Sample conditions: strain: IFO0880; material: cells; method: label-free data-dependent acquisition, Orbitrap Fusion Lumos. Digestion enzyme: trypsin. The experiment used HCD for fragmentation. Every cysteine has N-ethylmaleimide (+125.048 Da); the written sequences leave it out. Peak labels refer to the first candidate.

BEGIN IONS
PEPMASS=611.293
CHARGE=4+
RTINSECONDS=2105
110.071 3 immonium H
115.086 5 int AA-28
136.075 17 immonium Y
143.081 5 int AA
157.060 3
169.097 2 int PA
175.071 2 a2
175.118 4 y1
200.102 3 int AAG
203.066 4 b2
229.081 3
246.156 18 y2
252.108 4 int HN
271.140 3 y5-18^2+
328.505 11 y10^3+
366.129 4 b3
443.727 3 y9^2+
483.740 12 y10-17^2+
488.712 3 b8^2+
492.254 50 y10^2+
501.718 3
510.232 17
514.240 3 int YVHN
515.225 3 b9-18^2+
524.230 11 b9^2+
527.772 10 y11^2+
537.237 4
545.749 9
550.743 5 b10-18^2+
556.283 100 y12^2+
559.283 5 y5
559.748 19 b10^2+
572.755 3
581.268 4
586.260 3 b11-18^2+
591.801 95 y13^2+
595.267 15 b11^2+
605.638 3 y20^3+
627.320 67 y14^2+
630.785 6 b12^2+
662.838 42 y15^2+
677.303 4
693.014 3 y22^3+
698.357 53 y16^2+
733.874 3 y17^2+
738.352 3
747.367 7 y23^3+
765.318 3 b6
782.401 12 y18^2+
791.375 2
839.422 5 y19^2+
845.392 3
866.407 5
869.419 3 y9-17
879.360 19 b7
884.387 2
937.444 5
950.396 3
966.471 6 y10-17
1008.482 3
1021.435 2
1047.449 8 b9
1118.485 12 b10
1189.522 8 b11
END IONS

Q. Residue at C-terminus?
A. Arginine, R.

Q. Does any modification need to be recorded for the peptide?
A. No, there is none to report.

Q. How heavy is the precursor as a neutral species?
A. Mass (neutral) 2441.143 Da, computed as (m/z − 1.00728) × 4.

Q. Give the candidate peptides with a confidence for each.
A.
#1 SDYYVHNPAAAAAGAPGGGRPSEAR - 0.99